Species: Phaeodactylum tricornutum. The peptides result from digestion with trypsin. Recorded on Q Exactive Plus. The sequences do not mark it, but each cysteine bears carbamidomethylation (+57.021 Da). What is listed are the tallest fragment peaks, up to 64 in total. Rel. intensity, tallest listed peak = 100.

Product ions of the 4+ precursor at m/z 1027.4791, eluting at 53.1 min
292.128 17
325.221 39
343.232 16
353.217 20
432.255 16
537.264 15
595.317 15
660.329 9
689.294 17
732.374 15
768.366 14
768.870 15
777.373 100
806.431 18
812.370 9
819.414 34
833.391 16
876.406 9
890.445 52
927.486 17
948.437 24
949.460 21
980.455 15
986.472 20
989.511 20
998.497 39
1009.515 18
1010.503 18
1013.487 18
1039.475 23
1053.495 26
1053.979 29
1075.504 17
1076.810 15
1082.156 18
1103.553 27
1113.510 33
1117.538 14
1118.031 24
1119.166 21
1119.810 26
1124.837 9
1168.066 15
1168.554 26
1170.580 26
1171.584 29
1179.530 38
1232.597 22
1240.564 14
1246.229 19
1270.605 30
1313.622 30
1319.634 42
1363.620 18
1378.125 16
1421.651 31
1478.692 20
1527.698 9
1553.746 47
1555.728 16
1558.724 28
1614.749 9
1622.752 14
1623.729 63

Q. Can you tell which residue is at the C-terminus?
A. R, that is, arginine.

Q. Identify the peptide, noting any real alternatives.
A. LGTVSNYQECLSESGFTKFEFEPHSENVASHYGTVR
Estimated confidence: high, 99%
Other possibilities: -

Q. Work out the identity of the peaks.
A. 292.128: internal-YQ, 353.217: b4-H2O, 432.255: y4, 595.317: y5, 660.329: y12^2, 732.374: y6, 768.366: y14-H2O^2, 768.870: y14-NH3^2, 777.373: y14^2, 819.414: y7, 833.391: y15-NH3^2, 890.445: y8, 989.511: y9, 1053.495: y18^2, 1082.156: y28^3, 1103.553: y10, 1117.538: y19^2, 1118.031: y19^2 M+1, 1124.837: y29^3, 1168.066: y20^2, 1232.597: y11, 1246.229: y32^3, 1313.622: y23^2, 1319.634: y12, 1378.125: y24^2, 1421.651: y25^2, 1553.746: y14, 1622.752: y28^2

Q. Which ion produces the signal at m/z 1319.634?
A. The peak at m/z 1319.634 belongs to y12, i.e. the last 12 residues (SENVASHYGTVR), charge 1+.

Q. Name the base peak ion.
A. The peak at m/z 777.373 is y14^2: the last 14 residues (PHSENVASHYGTVR), charge 2+.

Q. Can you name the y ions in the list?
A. y4, y5, y6, y7, y8, y9, y10, y11, y12, y14, y18, y19, y20, y23, y24, y25, y28, y29 and y32.